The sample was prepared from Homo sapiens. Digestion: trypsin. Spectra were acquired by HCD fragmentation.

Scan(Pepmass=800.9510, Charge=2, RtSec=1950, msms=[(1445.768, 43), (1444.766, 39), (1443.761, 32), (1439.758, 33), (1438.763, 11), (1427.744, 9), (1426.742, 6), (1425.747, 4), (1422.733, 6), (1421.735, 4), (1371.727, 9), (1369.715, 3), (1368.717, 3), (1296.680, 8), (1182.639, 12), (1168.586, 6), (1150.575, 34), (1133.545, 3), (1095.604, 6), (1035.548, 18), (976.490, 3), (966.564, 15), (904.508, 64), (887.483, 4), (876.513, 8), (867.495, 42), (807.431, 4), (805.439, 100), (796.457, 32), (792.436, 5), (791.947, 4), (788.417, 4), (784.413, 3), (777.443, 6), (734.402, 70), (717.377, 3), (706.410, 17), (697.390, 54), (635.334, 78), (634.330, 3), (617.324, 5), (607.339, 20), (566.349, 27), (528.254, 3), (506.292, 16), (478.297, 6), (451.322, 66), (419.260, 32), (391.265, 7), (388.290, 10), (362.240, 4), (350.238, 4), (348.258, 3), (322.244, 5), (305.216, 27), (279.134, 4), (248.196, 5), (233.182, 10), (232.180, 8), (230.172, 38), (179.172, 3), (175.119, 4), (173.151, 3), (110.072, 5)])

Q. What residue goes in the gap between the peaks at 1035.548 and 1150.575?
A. The residue matching the gap of 115.027 is aspartate (D), residue mass 115.027.

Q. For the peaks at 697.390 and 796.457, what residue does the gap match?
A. The difference is 99.067, which corresponds to valine (V), residue mass 99.068.

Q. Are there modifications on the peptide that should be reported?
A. Yes, this peptide has a TMTpro tag on the N-terminus and a TMTpro tag on K9.

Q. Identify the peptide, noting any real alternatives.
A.
1. (tmtpro)-NSEVAVMDK(tmtpro) - 99%

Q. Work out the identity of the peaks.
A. b5 = 805.439, b3 = 635.334, b4 = 734.402, y1 = 451.322, b6 = 904.508, y3 = 697.390, y5 = 867.495, b8 = 1150.575, y4 = 796.457, b1 = 419.260, tag ion = 305.216, y2 = 566.349, a3 = 607.339, b7 = 1035.548, a4 = 706.410, b2 = 506.292, y6 = 966.564, y8 = 1182.639, a6 = 876.513, a1 = 391.265, a5 = 777.443, y7 = 1095.604, a2 = 478.297, b3-18 = 617.324, prec-17(2+) = 792.436, b5-17 = 788.417, prec-18(2+) = 791.947, b6-17 = 887.483, b4-17 = 717.377, b8-17 = 1133.545

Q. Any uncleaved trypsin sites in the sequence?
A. None.

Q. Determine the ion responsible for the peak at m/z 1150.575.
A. It is b8 at m/z 1150.575: the first 8 residues (NSEVAVMD), charge 1+.